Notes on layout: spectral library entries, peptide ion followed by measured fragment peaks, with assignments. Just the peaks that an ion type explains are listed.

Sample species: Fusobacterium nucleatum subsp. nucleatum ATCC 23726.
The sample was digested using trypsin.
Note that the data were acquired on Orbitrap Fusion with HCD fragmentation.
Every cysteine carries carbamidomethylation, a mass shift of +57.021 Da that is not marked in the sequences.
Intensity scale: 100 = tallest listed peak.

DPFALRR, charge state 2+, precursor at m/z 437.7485
112.087|8 R-NH3 immonium
120.081|15 F immonium
157.109|3 y1-H2O
158.093|2 y1-NH3
175.119|44 y1
185.092|15 a2
213.087|6 b2
217.134|23 internal-PF-CO
219.113|3 internal-FA
245.129|9 internal-PF
258.175|4 y4 2+
316.166|6 internal-PFA
331.221|2 y2
331.709|10 y5 2+
341.230|3 internal-ALR
342.145|3 b3-H2O
360.156|3 b3
371.722|11 y6-NH3 2+
380.236|100 y6 2+
427.279|7 y3-NH3
444.305|3 y3
488.299|6 internal-FALR
498.316|28 y4-NH3
515.342|13 y4
585.352|5 internal-PFALR
645.384|30 y5-NH3
662.411|12 y5
How sure: 0.99

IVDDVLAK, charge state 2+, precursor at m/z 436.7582
129.102|55 y1-H2O
130.086|31 y1-NH3
147.113|56 y1
185.165|72 a2
200.140|8 y2-H2O
201.124|11 y2-NH3
213.160|14 b2
218.150|44 y2
310.177|18 b3-H2O
328.188|6 b3
330.130|100 internal-VDD
331.235|30 y3
429.199|12 internal-VDDV
430.303|15 y4
443.215|21 b4
545.331|7 y5
660.358|23 y6
759.430|9 y7
How sure: 0.99

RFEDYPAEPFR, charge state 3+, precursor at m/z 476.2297
136.076|46 Y immonium
175.119|23 y1
210.124|6 y3 2+
305.162|6 y2-NH3
322.188|5 y2
402.215|13 y3-NH3
419.241|43 y3
433.220|11 b3
530.274|6 y4-H2O
531.221|7 b4-NH3
548.248|100 b4
548.284|9 y4
619.322|30 y5
683.317|6 a5
711.312|35 b5
716.375|19 y6
How sure: 0.99